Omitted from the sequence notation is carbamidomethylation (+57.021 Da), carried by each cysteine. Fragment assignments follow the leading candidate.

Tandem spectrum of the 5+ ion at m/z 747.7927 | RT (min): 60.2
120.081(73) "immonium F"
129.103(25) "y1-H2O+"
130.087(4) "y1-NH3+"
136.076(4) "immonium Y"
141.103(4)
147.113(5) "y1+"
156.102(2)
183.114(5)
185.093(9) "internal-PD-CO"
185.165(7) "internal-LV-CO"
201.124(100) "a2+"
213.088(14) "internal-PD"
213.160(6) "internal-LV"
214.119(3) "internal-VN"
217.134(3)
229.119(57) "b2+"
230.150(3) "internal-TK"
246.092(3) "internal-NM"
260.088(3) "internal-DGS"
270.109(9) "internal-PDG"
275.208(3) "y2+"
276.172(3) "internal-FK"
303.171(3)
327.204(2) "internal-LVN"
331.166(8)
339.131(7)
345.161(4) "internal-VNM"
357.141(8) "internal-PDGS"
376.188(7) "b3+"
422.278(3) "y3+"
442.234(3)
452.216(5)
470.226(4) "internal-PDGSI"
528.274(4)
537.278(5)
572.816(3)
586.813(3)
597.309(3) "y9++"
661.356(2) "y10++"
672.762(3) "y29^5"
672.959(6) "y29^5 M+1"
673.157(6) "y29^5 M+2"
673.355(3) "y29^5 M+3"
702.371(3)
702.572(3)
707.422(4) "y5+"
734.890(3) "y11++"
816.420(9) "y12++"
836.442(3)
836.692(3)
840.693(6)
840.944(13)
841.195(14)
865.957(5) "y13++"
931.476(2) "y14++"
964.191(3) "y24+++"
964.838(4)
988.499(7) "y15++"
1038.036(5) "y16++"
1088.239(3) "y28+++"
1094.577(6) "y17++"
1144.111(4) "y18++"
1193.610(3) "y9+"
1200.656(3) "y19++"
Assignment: DLFPDGSISSSTKLVLVNMVYFKGQWDREFKK - 0.99
PTMs: none | Error: +2.5 ppm | Intensity explained: 81% | Protein's organism: Homo sapiens | Precursor neutral mass: 3733.927 Da

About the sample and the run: The sample originates from Homo sapiens. Proteins were digested with trypsin. Fragmentation | HCD.